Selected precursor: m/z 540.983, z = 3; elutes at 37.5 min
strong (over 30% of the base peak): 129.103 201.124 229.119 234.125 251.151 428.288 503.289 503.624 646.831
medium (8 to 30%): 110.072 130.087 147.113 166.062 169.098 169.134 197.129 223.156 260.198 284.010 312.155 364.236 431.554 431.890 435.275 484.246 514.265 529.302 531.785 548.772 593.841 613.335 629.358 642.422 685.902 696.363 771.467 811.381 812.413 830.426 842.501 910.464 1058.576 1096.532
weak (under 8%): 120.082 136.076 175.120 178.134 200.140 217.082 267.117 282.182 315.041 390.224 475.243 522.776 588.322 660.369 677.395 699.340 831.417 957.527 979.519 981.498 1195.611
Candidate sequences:
1. LHLAKTDAETLPALK (99%)
Modified residues: none | Molecular formula: C73H125N19O22 | Theoretical neutral mass: 1619.9247 Da | Matched intensity: 53% | Stretches of unproven order: T10-L11, P12-A13
Assigned peaks: imm. H 110.072, y1-H2O 129.103, y1-NH3 130.087, y1 147.113, internal PA 169.098, internal AK 200.140, internal TD 217.082, a2 223.156, b2 251.151, y2 260.198, internal LPA 282.182, b3 364.236, b7^2 390.224, y4 428.288, b4 435.275, y14^3 503.289, y14^3 isotope 503.624, b10-H2O^2 531.785, b11-H2O^2 588.322, y11^2 593.841, y12^2 629.358, y6 642.422, y13^2 685.902, y7 771.467, y8 842.501, y9 957.527, b9 979.519, y10 1058.576

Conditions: Taxonomy: Homo sapiens. Proteins were cut into peptides with trypsin. Frag. method: HCD.